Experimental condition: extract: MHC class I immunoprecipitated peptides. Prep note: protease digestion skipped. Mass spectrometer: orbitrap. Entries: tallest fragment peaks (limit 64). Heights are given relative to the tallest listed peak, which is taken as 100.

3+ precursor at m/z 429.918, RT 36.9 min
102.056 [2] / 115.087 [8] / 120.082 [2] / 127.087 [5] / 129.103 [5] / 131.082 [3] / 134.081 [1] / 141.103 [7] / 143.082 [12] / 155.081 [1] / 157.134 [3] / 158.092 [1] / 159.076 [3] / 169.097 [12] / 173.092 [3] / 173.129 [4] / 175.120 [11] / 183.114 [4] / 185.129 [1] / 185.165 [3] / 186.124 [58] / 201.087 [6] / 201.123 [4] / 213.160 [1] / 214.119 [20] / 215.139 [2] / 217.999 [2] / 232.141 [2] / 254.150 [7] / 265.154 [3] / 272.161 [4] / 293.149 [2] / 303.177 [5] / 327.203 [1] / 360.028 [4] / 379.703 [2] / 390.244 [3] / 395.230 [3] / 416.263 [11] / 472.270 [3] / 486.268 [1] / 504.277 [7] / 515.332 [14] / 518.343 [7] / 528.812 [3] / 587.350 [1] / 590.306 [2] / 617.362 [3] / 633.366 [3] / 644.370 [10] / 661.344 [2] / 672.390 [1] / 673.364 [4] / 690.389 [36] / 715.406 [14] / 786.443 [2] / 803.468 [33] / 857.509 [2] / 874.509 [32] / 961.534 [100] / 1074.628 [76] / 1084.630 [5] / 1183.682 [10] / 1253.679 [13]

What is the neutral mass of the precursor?
Applying (m/z − 1.00728) × 3 yields 1286.732 Da.

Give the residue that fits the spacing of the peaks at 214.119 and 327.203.
Peak-to-peak difference 113.084; matches leucine or isoleucine (L/I), residue mass 113.084.

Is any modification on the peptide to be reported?
No modification to report.

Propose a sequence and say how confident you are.
NVISALGDKSKR
Confidence: 99%

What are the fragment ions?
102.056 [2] unknown / 115.087 [8] unknown / 120.082 [2] unknown / 127.087 [5] unknown / 129.103 [5] unknown / 131.082 [3] internal SA-CO / 134.081 [1] unknown / 141.103 [7] unknown / 143.082 [12] unknown / 155.081 [1] unknown / 157.134 [3] internal AL-CO / 158.092 [1] y1-NH3 / 159.076 [3] internal SA / 169.097 [12] unknown / 173.092 [3] unknown / 173.129 [4] internal IS-CO / 175.120 [11] y1 / 183.114 [4] internal IS-H2O / 185.129 [1] internal AL / 185.165 [3] internal VI-CO / 186.124 [58] a2 / 201.087 [6] unknown / 201.123 [4] internal IS / 213.160 [1] internal VI / 214.119 [20] b2 / 215.139 [2] unknown / 217.999 [2] unknown / 232.141 [2] unknown / 254.150 [7] internal ISA-H2O / 265.154 [3] unknown / 272.161 [4] internal ISA / 293.149 [2] unknown / 303.177 [5] unknown / 327.203 [1] b3 / 360.028 [4] unknown / 379.703 [2] unknown / 390.244 [3] y3 / 395.230 [3] unknown / 416.263 [11] unknown / 472.270 [3] y9-H2O++ / 486.268 [1] unknown / 504.277 [7] unknown / 515.332 [14] unknown / 518.343 [7] y4 / 528.812 [3] y10-H2O++ / 587.350 [1] y11++ / 590.306 [2] unknown / 617.362 [3] unknown / 633.366 [3] y5 / 644.370 [10] parent++ / 661.344 [2] unknown / 672.390 [1] y6-H2O / 673.364 [4] y6-NH3 / 690.389 [36] y6 / 715.406 [14] unknown / 786.443 [2] y7-NH3 / 803.468 [33] y7 / 857.509 [2] unknown / 874.509 [32] y8 / 961.534 [100] y9 / 1074.628 [76] y10 / 1084.630 [5] unknown / 1183.682 [10] unknown / 1253.679 [13] unknown

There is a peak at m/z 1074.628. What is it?
The ion y10 gives the peak at m/z 1074.628; it corresponds to the last 10 residues (ISALGDKSKR), charge 1+.

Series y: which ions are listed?
y1, y3, y4, y5, y6, y7, y8, y9, y10 and y11.